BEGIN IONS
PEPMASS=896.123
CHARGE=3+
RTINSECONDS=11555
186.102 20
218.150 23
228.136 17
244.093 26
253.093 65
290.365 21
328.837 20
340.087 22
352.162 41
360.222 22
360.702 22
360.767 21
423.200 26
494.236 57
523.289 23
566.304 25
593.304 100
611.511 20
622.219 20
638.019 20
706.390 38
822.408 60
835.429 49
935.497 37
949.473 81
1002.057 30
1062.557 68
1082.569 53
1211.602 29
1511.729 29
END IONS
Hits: {"DHVAAVIENLINWEFINANYAAAK": 0.99}
PTMs: none | Formula: C123H184N32O36 | Bond coverage: 17 of 23 | Protein: Superoxide dismutase (sodB, Q8KD44) | Residues: 177-200 | Species: Chlorobaculum tepidum | Precursor neutral mass: 2685.347 Da | Specificity: one end was not made by the enzyme | Order not fixed by the main ion series: D1-H2, N12-W13, N17-N19, A23-K24
Peak identities: 218.150 -> y_2, 360.222 -> y_4, 523.289 -> y_5, 822.408 -> y_8, 935.497 -> y_9, 1082.569 -> y_10, 1211.602 -> y_11, 1511.729 -> y_13, 253.093 -> b_2, 352.162 -> b_3, 423.200 -> b_4, 494.236 -> b_5, 593.304 -> b_6, 706.390 -> b_7, 835.429 -> b_8, 949.473 -> b_9, 1062.557 -> b_10, 228.136 -> int NL, 244.093 -> int EN

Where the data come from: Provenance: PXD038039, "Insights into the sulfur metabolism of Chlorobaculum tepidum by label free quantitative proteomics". Species sampled: Chlorobaculum tepidum TLS. Sample conditions: material: whole cell lysate; time: 20 hours post incubation. Protease: trypsin. Peptide fragmentation: HCD.